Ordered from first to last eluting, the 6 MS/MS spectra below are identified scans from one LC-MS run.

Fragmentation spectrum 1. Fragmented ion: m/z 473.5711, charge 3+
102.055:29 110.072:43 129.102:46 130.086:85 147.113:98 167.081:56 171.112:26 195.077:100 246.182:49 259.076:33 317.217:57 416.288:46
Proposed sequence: EM(+15.99)QTHSSSVVAVK
Probability: 90%
Other contenders: -
Molecular formula: C58H99N17O22S
Calculated mass: 1417.6871 Da
Observed mass: 1417.691 Da
Residues whose order the peaks leave open: E1-V9
Peak identities: y1+ 147.113, y1-NH3+ 130.086, y3+ 317.217, y2+ 246.182, y4+ 416.288, y1-H2O+ 129.102, H immonium 110.072, b2-H2O+ 259.076, a1+ 102.055, internal-VA 171.112

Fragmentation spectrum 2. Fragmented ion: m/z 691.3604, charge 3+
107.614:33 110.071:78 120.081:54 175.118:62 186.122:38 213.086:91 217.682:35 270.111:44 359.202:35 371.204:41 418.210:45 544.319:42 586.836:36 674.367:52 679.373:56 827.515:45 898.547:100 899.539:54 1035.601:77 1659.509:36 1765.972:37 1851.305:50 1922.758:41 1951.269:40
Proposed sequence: AGPDFIDPSHHAAIVGKPSR
Probability: 90%
Other contenders: -
Molecular formula: C92H142N28O27
Calculated mass: 2071.0599 Da
Observed mass: 2071.059 Da
Residues whose order the peaks leave open: A1-S9, A13-V15, G16-K17, P18-S19
Peak identities: y9+ 898.547, internal-PD 213.086, H immonium 110.071, y10+ 1035.601, y1+ 175.118, F immonium 120.081, y8+ 827.515, y5+ 544.319, internal-GK 186.122, y11++ 586.836, y3+ 359.202

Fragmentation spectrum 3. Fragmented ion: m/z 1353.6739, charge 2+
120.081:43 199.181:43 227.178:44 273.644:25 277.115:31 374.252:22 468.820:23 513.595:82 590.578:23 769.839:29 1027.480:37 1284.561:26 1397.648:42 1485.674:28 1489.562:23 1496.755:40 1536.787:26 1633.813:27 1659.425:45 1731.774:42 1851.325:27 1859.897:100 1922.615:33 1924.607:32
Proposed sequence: LLFETGSVPEHVIEQHREEAEEK
Probability: 90%
Other contenders: -
Molecular formula: C118H184N32O41
Calculated mass: 2705.3297 Da
Observed mass: 2705.333 Da
Residues whose order the peaks leave open: F3-V8, P9-E10, E14-Q15, H16-K23
Peak identities: y15+ 1859.897, b2+ 227.178, F immonium 120.081, a2+ 199.181, y11+ 1397.648, y12+ 1496.755, y8+ 1027.480, y13+ 1633.813, y10+ 1284.561

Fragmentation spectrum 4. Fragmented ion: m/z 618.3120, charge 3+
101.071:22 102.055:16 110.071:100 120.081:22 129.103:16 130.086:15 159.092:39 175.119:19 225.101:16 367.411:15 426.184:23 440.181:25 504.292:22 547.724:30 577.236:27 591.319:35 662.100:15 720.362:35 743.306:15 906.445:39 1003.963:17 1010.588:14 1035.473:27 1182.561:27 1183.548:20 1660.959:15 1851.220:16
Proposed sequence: GATGGTLLFEWESGGSKR
Probability: 90%
Other contenders: -
Molecular formula: C81H125N23O27
Calculated mass: 1851.9115 Da
Observed mass: 1851.914 Da
Residues whose order the peaks leave open: G1-L8, G14-K17
Peak identities: y8+ 906.445, W immonium 159.092, y7+ 720.362, y6+ 591.319, y10+ 1182.561, y9+ 1035.473, a2+ 101.071, F immonium 120.081, y5+ 504.292, y1+ 175.119, E immonium 102.055

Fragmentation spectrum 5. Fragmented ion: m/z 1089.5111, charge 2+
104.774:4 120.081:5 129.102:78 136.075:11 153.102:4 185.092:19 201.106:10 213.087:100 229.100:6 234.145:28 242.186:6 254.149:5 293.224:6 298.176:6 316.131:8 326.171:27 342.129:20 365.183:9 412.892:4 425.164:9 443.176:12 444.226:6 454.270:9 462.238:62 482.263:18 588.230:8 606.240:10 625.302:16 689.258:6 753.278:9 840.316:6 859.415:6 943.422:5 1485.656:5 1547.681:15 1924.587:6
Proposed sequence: LKPDIPEDTYM(+15.99)SFYPMSK
Probability: 90%
Other contenders: -
Molecular formula: C99H148N20O31S2
Calculated mass: 2177.0061 Da
Observed mass: 2177.008 Da
Residues whose order the peaks leave open: L1-K2, P3-D4, I5-F13, S17-K18
Peak identities: y1-H2O+ 129.102, y4+ 462.238, y2+ 234.145, internal-PDI 326.171, internal-PED 342.129, y5+ 625.302, y13-CH4SO+ 1547.681, internal-PEDT 443.176, Y immonium 136.075, internal-PEDTY 606.240, b4+ 454.270, y3+ 365.183, internal-PEDTYM(+15.99) 753.278, internal-PMS 316.131, y4-H2O+ 444.226, b2+ 242.186, F immonium 120.081

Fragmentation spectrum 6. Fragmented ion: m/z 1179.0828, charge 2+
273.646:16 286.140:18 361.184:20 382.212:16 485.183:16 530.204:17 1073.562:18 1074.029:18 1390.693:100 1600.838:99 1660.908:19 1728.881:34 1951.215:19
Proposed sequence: VGEEDVGAPIPANVYALTAEGER
Probability: 90%
Other contenders: -
Molecular formula: C102H161N27O37
Calculated mass: 2356.1547 Da
Observed mass: 2356.151 Da
Residues whose order the peaks leave open: V1-E3, E4-D5, G7-A8, P9-I10, P11-E20, G21-R23
Peak identities: y13+ 1390.693, y15+ 1600.838, y17+ 1728.881, y3+ 361.184, b3+ 286.140, b5+ 530.204

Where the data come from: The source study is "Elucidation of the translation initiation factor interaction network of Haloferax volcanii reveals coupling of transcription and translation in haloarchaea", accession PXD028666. The sample derives from Haloferax volcanii. The study maps the protein-protein interaction network of archaeal translation initiation factors and RNA polymerase subunits in Haloferax volcanii. N-terminally His6-tagged baits were overproduced in deletion or wild-type strains, affinity isolated under high salt, and co-isolated proteins identified by LC-MS/MS, with DHFR-overproducing and empty-vector strains as negative controls, in three biological replicates. Sample details: material: cytoplasmic extract, nickel affinity eluate; extract: His6-tag co-affinity isolation, tryptic digest. Enzyme: trypsin. The mass spectrometer used was LTQ Orbitrap Velos, with HCD as the fragmentation method.